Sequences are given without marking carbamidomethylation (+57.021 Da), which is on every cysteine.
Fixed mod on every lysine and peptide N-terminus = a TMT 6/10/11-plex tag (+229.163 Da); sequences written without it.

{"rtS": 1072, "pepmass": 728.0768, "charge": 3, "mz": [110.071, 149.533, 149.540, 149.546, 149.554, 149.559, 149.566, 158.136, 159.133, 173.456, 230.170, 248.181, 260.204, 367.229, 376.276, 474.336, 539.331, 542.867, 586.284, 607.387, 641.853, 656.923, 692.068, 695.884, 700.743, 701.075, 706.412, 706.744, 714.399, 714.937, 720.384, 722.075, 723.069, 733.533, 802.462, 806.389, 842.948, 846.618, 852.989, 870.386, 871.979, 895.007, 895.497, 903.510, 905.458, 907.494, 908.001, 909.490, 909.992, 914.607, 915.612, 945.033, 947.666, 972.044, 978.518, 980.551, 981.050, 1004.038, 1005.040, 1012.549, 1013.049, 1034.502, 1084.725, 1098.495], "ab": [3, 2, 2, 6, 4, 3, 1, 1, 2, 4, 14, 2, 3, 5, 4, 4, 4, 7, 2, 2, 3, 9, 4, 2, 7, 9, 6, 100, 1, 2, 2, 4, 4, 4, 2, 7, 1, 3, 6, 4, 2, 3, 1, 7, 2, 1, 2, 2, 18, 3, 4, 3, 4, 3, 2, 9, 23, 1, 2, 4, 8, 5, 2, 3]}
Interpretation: M[Oxidation]TNYDVEHTIKK, confident
Modifications: oxidation on M1
Monoisotopic mass: 2181.2072 Da
Matched intensity: 53%
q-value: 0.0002
Observed mass: 2181.209 Da
Order not fixed by the main ion series: N3-D5
Labelled peaks: 110.07 -> Imm-H | 230.17 -> tag ion | 376.28 -> y1 | 474.34 -> y4++ | 542.87 -> y5++ | 607.39 -> y6++ | 656.92 -> y7++ | 706.74 -> prec-CH4SO+++ | 722.08 -> prec-H2O+++ | 733.53 -> y2 | 806.39 -> b5-CH4SO | 846.62 -> y3 | 852.99 -> y10++ | 870.39 -> b5 | 895.01 -> y11-NH3++ | 903.51 -> y11++ | 905.46 -> b6-CH4SO | 947.67 -> y4 | 1034.50 -> b7-CH4SO | 1084.73 -> y5 | 1098.50 -> b7

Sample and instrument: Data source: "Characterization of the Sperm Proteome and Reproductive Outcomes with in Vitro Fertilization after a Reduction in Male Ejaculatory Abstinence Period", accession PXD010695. This sample is of Homo sapiens origin. Sample conditions: material: sperm from semen; clinical group: normal. Enzyme: trypsin. Instrument and fragmentation method: Orbitrap Fusion, HCD.